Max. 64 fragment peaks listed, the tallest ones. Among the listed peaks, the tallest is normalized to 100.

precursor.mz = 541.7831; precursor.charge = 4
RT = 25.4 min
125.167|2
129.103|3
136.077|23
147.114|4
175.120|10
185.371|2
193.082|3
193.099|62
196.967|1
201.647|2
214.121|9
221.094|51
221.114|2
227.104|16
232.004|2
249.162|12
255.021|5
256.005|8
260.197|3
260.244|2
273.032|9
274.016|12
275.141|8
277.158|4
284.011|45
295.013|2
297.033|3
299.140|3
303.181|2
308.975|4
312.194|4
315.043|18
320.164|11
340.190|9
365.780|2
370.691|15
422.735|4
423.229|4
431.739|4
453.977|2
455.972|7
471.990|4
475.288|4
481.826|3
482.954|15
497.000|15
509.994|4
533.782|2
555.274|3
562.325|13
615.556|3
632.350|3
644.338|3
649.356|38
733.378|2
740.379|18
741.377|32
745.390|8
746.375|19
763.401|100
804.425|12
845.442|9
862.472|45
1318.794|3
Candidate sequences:
- DLSLSM[Oxidation]KYKGYVNSSSQIK (highly likely, 90%)
Modifications: oxidation on M6
Precursor mass error: +7.0 ppm
Intensity explained: 39%
Species: Homo sapiens
Residues whose order the peaks leave open: D1-Y11, S16-Q17
Ions assigned: 129.103 y1-H2O, 136.077 imm(Y), 147.114 y1, 260.197 y2, 320.164 internal GYV, 422.735 y8-H2O++, 423.229 y8-NH3++, 431.739 y8++, 475.288 y4, 562.325 y5, 649.356 y6, 745.390 y7-H2O, 746.375 y7-NH3, 763.401 y7, 845.442 y8-NH3, 862.472 y8

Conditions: The sample was obtained from Homo sapiens. Enzyme used for proteolysis: trypsin. The technique used to fragment the peptides was HCD.